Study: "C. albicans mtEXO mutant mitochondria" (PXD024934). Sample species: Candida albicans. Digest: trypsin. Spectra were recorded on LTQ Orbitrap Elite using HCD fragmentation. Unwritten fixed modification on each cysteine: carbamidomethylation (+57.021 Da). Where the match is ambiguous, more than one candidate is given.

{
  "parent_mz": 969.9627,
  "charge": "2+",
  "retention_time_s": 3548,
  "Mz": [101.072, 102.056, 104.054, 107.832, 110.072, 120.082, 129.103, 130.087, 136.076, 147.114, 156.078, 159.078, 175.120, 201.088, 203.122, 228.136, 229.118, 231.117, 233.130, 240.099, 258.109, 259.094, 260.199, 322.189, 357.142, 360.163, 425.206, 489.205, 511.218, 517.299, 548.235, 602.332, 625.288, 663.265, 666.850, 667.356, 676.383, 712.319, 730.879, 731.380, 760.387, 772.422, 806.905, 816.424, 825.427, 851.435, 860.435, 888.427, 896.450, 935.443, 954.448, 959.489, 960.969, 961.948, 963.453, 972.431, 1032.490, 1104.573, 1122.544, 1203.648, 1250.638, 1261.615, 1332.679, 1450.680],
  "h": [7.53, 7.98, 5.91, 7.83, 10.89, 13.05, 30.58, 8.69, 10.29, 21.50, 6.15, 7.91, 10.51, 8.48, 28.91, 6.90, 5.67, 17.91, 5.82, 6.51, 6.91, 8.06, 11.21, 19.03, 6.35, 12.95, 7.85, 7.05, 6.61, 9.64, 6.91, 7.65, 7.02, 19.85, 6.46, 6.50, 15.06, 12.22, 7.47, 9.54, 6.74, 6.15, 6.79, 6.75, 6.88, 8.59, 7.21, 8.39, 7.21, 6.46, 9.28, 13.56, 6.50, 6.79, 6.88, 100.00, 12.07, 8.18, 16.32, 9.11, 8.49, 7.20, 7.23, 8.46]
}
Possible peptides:
1. MVEEAEKYAQQDQELK (0.99)
Modifications: none | Monoisotopic mass: 1937.9041 Da | Precursor mass error: +3.5 ppm | Explained intensity: 34% | Neutral mass: 1937.911 Da | Stretches of unproven order: M1-V2, A5-E6, Q11-D12, Q13-E14
Peak identities: 101.072: imm. Q, 102.056: imm. E, 104.054: imm. M, 129.103: y1-H2O, 130.087: y1-NH3, 136.076: imm. Y, 147.114: y1, 203.122: a2, 231.117: b2, 260.199: y2, 360.163: b3, 489.205: b4, 517.299: y4, 760.387: y6, 888.427: y7, 959.489: y8, 960.969: precursor-H2O²⁺, 1122.544: y9, 1250.638: y10